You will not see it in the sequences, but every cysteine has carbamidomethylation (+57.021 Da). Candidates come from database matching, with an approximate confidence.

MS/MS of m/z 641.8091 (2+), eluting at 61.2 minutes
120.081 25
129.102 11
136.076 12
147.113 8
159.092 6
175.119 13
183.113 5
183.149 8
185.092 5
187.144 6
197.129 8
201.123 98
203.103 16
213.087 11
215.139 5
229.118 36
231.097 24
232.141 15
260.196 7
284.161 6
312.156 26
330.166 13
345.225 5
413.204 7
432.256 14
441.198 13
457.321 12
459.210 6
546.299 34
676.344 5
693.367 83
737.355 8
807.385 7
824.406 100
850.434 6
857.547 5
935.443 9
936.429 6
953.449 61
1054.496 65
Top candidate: DLTEMFNSLGR
Assignment confidence: 0.99
Mods: none
Formula: C54H87N15O19S
Theoretical neutral mass: 1281.6023 Da
Share of listed intensity explained: 87%
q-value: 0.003
Observed mass: 1281.604 Da
Assigned peaks: {"120.081": "immonium F", "175.119": "y1", "187.144": "LT-CO internal", "197.129": "LT-H2O internal", "201.123": "a2", "203.103": "TE-CO internal", "213.087": "TE-H2O internal", "215.139": "LT internal", "229.118": "b2", "231.097": "TE internal", "232.141": "y2", "312.156": "b3-H2O", "330.166": "b3", "345.225": "y3", "432.256": "y4", "441.198": "b4-H2O", "459.210": "b4", "546.299": "y5", "676.344": "y6-NH3", "693.367": "y6", "807.385": "y7-NH3", "824.406": "y7", "935.443": "y8-H2O", "936.429": "y8-NH3", "953.449": "y8", "1054.496": "y9"}

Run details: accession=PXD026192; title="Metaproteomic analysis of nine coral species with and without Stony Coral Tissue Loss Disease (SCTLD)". Sample conditions: organism: Dichocoenia stokesii; material: coral nubbin (tissue with skeleton). Digested with trypsin. Mass spectrometer used: Orbitrap Fusion Lumos.